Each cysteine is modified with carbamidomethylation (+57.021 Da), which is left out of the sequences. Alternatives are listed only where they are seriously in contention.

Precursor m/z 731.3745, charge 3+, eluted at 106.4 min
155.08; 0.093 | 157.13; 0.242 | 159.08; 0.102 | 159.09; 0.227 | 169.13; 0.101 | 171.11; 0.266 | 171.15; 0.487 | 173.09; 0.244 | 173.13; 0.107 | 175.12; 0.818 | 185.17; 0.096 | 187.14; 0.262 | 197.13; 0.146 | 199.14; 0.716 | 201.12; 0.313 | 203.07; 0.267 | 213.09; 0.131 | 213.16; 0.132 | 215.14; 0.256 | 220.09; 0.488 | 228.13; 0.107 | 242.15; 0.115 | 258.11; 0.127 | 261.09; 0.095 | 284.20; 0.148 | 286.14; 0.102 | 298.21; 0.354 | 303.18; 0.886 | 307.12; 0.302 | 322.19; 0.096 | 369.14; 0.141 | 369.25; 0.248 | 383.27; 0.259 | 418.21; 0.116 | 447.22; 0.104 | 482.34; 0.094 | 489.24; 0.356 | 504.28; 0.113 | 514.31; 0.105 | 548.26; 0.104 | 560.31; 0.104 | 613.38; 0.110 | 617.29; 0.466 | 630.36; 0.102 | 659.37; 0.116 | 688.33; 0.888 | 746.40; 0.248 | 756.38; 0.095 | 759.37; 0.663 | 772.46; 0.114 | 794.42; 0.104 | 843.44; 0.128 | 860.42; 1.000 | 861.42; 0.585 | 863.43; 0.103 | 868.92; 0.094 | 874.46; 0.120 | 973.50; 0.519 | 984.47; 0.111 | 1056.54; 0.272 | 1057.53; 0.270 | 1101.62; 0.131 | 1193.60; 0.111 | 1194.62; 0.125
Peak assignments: 175.12: y1; 303.18: y3; 418.21: y4; 489.24: y5; 688.33: y7; 759.37: y8; 860.42: y9; 973.50: y10; 1193.60: y12; 199.14: b2; 298.21: b3; 369.25: b4; 482.34: b5; 613.38: b6; 1056.54: b10; 171.15: a2; 155.08: internal TA-H2O; 171.11: internal VA; 173.09: internal TA; 187.14: internal LT-CO; 197.13: internal LT-H2O; 215.14: internal LT; 258.11: internal EQ; 261.09: internal ME; 284.20: internal VAL; 383.27: internal VVAL
Best candidate: VVVALMEEQGYLTAAQADGAR
Estimated confidence: confident
Modifications: none
Theoretical neutral mass: 2191.0943 Da
Precursor error: +3.4 ppm
Intensity explained: 59%
Cleavages seen: 15 of 20
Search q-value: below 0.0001
From protein: peptidoglycan glycosyltransferase (SPO3725, Q5LM39)
Position in protein: 376-396
Taxon: Ruegeria pomeroyi
Order not fixed by the main ion series: E7-Q9, A15-Q16, G19-A20

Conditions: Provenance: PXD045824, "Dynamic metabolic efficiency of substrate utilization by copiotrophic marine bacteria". Organisms in this study: Alteromonas macleodii and Ruegeria pomeroyi DSS-3. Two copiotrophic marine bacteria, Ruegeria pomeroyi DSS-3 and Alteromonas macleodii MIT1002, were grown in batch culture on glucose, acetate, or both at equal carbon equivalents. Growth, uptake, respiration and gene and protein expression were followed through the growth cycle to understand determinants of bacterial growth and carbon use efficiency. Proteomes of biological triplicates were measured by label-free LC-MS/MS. Experimental condition: strain: DSS-3; material: cells; medium: acetate. Cleaved with trypsin. Instrument: Orbitrap Fusion.